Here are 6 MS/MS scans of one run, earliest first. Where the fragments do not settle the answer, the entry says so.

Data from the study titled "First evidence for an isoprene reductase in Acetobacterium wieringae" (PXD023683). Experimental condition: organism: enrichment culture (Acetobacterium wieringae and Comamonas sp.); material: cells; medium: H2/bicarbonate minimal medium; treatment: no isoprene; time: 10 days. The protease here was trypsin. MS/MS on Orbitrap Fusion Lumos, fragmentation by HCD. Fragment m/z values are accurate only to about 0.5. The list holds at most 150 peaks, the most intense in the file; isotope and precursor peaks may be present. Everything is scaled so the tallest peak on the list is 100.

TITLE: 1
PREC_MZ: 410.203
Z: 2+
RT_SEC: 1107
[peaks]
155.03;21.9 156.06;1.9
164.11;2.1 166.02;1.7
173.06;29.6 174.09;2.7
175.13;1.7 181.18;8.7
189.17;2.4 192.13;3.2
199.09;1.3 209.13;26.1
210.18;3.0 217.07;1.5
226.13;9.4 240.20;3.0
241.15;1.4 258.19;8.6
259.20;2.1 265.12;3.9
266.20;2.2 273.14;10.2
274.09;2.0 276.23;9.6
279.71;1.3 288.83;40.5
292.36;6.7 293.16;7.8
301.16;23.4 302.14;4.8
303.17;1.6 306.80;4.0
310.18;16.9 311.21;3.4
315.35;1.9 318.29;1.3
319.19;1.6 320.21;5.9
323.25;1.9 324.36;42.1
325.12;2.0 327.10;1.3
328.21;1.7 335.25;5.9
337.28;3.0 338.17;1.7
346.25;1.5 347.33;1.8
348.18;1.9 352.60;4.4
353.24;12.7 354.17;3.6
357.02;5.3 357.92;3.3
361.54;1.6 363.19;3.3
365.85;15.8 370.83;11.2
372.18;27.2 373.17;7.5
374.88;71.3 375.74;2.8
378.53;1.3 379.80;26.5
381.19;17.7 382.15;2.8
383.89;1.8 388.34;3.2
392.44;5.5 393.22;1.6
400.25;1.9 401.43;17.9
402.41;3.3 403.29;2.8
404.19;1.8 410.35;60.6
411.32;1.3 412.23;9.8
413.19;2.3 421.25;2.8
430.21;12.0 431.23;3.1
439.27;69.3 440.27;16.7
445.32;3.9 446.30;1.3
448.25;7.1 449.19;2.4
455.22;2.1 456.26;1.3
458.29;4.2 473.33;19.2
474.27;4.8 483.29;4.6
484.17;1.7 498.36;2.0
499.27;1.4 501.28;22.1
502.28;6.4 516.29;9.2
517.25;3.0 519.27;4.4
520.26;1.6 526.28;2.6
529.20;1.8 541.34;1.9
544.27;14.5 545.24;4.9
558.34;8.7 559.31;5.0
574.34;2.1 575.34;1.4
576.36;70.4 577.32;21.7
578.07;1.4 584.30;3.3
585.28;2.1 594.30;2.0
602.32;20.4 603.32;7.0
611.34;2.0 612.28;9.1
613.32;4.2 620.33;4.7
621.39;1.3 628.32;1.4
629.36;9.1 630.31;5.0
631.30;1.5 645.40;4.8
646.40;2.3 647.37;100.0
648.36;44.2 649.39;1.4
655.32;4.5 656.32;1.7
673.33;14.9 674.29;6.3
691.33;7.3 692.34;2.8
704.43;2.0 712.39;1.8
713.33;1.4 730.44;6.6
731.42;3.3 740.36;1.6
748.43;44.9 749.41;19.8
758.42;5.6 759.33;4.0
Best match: ATAHYEK [probable]
Molecular formula: C36H54N10O12
Calculated mass: 818.3923 Da
Matched intensity: 54%
Bond coverage: 6 of 6
Order not shown by the fragments: none
Peak assignments:
m/z 173.06: b2
m/z 226.13: b3-H2O
m/z 258.19: y2-H2O
m/z 276.23: y2
m/z 288.83: y4^2+
m/z 324.36: y5^2+
m/z 353.24: a4
m/z 363.19: b4-H2O
m/z 374.88: y6^2+
m/z 381.19: b4
m/z 382.15: b4 isotope
m/z 401.43: precursor-H2O^2+
m/z 421.25: y3-H2O
m/z 439.27: y3
m/z 440.27: y3 isotope
m/z 516.29: a5
m/z 526.28: b5-H2O
m/z 544.27: b5
m/z 545.24: b5 isotope
m/z 558.34: y4-H2O
m/z 576.36: y4
m/z 577.32: y4 isotope
m/z 629.36: y5-H2O
m/z 647.37: y5
m/z 648.36: y5 isotope
m/z 655.32: b6-H2O
m/z 656.32: b6-H2O isotope
m/z 673.33: b6
m/z 674.29: b6 isotope
m/z 730.44: y6-H2O
m/z 748.43: y6
m/z 749.41: y6 isotope

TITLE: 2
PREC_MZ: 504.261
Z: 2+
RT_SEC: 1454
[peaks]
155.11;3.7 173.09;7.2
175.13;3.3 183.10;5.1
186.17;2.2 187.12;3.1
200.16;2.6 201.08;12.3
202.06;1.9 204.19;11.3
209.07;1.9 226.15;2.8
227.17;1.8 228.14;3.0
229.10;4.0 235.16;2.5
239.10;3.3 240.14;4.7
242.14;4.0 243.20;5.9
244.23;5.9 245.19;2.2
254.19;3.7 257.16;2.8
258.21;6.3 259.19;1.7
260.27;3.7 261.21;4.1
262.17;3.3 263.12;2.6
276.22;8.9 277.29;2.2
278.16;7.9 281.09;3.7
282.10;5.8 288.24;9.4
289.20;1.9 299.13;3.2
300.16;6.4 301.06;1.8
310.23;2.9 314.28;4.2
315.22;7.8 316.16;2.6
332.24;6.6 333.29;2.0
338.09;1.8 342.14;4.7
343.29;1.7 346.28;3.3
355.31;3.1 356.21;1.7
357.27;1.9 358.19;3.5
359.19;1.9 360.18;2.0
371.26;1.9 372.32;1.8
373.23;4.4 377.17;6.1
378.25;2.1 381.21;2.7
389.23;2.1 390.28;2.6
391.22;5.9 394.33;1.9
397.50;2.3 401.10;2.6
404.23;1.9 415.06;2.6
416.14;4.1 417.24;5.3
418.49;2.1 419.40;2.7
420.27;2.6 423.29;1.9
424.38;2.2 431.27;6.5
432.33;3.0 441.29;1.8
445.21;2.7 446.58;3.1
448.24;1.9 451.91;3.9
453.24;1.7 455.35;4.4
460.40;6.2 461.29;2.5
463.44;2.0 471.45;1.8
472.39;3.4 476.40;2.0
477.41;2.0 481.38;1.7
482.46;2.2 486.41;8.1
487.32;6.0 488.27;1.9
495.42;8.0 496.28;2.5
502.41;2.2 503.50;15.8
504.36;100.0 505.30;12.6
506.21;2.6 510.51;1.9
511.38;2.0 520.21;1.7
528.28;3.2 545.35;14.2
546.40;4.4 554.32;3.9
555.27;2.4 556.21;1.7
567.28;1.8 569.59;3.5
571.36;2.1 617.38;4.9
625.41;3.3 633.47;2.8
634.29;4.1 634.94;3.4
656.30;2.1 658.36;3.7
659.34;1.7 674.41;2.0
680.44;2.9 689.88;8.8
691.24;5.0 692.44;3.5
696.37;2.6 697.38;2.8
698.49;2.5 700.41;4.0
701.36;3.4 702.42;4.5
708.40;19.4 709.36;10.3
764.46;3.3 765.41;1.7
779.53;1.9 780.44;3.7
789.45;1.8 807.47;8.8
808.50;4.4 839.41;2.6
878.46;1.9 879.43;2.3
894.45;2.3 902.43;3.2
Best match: EAVYNVQKG [probable]
Molecular formula: C44H70N12O15
Calculated mass: 1006.5084 Da
Matched intensity: 20%
Bond coverage: 7 of 8
Order not shown by the fragments: K8-G9
Peak assignments:
m/z 173.09: a2
m/z 183.10: b2-H2O
m/z 186.17: y2-H2O
m/z 201.08: b2
m/z 204.19: y2
m/z 300.16: b3
m/z 332.24: y3
m/z 431.27: y4
m/z 445.21: b4-H2O
m/z 495.42: precursor-H2O^2+
m/z 545.35: y5
m/z 546.40: y5 isotope
m/z 658.36: b6-H2O
m/z 708.40: y6
m/z 709.36: y6 isotope
m/z 807.47: y7
m/z 808.50: y7 isotope
m/z 878.46: y8

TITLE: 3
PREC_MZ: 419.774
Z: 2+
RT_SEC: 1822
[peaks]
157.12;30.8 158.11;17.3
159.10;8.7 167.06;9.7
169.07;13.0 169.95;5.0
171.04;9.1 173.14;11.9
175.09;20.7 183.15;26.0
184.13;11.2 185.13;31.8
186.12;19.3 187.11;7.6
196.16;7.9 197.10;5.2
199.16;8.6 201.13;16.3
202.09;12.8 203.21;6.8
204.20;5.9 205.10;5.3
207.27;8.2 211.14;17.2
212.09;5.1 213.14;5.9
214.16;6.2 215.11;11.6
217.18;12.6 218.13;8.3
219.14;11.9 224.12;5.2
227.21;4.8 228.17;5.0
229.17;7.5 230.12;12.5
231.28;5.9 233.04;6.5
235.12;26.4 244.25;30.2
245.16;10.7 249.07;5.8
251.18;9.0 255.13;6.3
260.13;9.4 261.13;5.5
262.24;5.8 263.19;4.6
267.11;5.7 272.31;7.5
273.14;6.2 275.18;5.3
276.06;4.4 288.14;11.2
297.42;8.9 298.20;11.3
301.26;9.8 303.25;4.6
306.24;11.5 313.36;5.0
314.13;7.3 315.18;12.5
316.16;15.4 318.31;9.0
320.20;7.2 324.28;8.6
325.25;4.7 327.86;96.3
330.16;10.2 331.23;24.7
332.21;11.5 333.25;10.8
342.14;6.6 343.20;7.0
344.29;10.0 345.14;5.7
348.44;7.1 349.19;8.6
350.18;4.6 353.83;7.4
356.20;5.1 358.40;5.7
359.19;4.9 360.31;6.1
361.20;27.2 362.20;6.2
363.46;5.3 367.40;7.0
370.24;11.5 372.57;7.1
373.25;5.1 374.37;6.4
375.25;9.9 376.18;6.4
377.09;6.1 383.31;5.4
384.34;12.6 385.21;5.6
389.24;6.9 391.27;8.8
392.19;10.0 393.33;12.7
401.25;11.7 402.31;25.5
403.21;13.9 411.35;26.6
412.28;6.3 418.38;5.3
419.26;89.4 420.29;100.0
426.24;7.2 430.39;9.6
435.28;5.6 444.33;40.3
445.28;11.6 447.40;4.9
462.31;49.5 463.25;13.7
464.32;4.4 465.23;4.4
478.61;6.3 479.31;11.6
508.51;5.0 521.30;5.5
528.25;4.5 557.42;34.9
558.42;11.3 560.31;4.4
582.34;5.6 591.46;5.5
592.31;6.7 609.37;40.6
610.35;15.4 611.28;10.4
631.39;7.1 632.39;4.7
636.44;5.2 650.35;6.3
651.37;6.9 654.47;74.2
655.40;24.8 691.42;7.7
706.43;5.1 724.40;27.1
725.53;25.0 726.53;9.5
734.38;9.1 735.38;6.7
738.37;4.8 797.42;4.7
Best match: IAPLISPK [probable]
Molecular formula: C40H71N9O10
Calculated mass: 837.5324 Da
Matched intensity: 24%
Bond coverage: 6 of 7
Order not shown by the fragments: P7-K8
Peak assignments:
m/z 157.12: a2
m/z 167.06: b2-H2O
m/z 185.13: b2
m/z 227.21: y2-NH3
m/z 244.25: y2
m/z 327.86: y6^2+
m/z 331.23: y3
m/z 444.33: y4
m/z 445.28: y4 isotope
m/z 557.42: y5
m/z 558.42: y5 isotope
m/z 636.44: y6-H2O
m/z 654.47: y6
m/z 655.40: y6 isotope
m/z 725.53: y7
m/z 726.53: y7 isotope

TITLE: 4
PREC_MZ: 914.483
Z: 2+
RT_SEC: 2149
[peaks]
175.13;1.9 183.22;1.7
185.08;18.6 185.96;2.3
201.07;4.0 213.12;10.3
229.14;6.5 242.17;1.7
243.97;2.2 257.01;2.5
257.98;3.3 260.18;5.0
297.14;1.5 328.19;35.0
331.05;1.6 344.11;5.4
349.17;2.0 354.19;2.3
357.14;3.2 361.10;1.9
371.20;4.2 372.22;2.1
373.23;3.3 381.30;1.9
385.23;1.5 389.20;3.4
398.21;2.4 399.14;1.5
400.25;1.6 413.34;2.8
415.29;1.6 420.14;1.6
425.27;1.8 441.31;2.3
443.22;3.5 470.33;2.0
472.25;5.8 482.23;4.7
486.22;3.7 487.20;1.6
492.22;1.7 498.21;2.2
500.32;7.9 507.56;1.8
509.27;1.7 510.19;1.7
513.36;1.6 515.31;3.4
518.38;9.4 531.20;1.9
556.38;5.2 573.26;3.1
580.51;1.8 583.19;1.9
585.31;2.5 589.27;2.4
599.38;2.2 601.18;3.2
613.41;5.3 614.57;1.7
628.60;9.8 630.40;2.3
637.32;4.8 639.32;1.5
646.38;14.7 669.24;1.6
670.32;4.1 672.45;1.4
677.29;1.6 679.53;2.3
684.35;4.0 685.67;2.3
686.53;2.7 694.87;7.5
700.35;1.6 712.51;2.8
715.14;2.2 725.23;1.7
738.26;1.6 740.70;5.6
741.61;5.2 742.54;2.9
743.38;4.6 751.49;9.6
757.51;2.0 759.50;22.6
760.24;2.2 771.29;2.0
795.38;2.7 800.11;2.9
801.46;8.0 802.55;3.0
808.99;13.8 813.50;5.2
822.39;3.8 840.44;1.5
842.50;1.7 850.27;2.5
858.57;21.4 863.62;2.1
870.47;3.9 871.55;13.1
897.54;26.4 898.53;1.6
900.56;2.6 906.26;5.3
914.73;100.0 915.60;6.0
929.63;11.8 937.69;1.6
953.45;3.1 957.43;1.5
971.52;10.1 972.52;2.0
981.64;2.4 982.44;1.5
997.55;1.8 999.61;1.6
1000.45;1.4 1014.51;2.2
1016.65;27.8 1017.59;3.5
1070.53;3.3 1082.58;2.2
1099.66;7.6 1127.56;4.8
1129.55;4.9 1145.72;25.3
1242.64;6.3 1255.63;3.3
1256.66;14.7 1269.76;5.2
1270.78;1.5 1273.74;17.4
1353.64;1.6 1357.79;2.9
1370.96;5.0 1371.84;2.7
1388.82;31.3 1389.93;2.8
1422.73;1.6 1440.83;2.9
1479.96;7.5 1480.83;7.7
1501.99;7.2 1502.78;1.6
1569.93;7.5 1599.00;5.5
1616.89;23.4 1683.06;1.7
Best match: unknown

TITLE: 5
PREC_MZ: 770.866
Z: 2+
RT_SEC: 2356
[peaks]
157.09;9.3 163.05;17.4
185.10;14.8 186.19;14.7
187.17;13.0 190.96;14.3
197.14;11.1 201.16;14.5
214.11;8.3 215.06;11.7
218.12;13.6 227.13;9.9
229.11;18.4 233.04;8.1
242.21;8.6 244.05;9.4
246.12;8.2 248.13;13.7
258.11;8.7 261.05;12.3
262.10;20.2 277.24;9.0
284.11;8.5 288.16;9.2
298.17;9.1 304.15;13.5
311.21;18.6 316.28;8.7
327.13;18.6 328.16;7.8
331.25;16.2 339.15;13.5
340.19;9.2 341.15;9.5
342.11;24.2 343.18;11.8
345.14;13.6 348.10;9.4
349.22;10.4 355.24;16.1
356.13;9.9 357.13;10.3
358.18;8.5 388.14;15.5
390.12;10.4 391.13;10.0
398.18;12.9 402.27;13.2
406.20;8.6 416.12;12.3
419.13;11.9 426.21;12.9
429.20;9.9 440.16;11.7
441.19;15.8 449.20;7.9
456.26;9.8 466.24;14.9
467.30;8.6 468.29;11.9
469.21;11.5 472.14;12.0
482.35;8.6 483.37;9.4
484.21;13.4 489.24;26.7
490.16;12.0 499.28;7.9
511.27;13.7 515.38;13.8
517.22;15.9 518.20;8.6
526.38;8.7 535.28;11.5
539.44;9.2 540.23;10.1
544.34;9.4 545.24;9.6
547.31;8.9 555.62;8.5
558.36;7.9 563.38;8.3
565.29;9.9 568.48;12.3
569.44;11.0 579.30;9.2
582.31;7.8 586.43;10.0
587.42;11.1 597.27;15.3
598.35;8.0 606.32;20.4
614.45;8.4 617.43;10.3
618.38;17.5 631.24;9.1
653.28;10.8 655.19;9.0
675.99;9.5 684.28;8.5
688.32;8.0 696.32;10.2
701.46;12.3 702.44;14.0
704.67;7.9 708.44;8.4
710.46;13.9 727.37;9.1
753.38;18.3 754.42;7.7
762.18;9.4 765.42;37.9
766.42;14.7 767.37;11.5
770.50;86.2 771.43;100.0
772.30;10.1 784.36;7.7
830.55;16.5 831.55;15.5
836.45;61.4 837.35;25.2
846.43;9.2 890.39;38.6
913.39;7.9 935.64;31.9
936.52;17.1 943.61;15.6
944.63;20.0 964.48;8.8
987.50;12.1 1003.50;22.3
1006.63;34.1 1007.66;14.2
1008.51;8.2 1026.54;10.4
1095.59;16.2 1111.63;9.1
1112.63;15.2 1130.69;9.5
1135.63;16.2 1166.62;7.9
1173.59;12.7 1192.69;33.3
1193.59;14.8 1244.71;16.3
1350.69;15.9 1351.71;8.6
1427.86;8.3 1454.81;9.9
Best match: no reliable match

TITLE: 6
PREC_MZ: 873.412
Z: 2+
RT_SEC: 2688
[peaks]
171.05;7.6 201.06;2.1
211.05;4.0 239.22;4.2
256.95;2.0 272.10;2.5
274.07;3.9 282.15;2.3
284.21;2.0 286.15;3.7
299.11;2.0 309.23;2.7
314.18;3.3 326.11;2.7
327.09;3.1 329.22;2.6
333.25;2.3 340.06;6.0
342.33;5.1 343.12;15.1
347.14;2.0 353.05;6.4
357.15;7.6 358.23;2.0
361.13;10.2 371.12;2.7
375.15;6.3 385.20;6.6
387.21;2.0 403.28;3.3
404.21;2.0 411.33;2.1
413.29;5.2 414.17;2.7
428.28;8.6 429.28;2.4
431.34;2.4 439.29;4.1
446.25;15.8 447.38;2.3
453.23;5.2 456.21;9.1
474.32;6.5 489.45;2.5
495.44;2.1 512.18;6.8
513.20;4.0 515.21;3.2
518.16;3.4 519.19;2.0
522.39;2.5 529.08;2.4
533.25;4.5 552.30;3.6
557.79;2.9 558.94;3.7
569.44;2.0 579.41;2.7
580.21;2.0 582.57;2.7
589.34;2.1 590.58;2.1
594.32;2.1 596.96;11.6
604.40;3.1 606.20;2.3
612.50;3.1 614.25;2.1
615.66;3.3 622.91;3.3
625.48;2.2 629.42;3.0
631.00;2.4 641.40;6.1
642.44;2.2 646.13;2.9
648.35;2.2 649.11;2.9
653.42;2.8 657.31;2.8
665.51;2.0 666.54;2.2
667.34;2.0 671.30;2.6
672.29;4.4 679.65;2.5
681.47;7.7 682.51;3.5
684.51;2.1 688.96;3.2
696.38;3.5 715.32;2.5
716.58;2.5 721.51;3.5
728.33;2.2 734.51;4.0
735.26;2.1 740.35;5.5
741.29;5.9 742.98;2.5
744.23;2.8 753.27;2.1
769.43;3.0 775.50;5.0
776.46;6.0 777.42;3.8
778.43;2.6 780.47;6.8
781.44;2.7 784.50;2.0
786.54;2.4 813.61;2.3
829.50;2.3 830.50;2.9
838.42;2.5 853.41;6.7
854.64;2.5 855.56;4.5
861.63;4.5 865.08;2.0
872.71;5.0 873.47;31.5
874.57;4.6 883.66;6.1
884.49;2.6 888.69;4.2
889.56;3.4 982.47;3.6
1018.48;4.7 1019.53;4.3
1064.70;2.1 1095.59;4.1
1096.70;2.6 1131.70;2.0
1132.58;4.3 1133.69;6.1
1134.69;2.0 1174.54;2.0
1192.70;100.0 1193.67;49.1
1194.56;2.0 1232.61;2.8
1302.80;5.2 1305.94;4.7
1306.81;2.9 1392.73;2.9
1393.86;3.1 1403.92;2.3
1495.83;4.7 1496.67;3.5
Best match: no peptide assigned